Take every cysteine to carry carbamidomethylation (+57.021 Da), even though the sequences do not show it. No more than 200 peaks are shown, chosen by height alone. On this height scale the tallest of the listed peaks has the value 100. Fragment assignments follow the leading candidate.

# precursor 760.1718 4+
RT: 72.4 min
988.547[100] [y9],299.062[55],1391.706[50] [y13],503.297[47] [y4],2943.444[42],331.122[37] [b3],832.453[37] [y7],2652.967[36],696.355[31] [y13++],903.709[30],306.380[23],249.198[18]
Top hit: SNEVPRVLNGLGIAIISTSQGVLTDKEAR - weak

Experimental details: Recorded for this sample: organism: Bacillus sp. Proteolytic enzyme: trypsin.